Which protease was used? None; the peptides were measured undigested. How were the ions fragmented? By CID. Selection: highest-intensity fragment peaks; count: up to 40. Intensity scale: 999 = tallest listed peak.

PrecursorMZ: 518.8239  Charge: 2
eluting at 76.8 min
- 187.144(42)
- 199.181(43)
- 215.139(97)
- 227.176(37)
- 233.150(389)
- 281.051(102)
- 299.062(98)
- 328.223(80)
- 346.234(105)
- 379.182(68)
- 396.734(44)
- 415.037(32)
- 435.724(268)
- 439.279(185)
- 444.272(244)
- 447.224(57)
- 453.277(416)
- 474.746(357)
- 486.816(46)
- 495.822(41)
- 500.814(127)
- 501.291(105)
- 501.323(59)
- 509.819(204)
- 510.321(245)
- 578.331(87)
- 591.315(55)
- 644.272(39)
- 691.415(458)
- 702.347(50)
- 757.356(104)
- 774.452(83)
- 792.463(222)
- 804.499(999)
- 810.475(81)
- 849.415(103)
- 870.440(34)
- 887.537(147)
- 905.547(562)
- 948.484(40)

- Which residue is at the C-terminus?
  Leucine or isoleucine, written L/I.

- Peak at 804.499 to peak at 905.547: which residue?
  Gap 101.048: threonine (T), residue mass 101.048.

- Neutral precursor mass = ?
  1035.633 Da; that is (m/z − 1.00728) times 2.

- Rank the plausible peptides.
  LLDHVLLTL (confidence 99%)

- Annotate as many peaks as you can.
  m/z 233.150: y2
m/z 346.234: y3
m/z 810.475: y7
m/z 227.176: b2
m/z 578.331: b5
m/z 691.415: b6
m/z 804.499: b7
m/z 905.547: b8
m/z 453.277: b8 2+
m/z 215.139: y2-H2O
m/z 328.223: y3-H2O
m/z 792.463: y7-H2O
m/z 396.734: y7-H2O 2+
m/z 887.537: b8-H2O
m/z 444.272: b8-H2O 2+
m/z 199.181: a2
m/z 509.819: precursor-H2O 2+
m/z 510.321: precursor-H2O 2+ isotope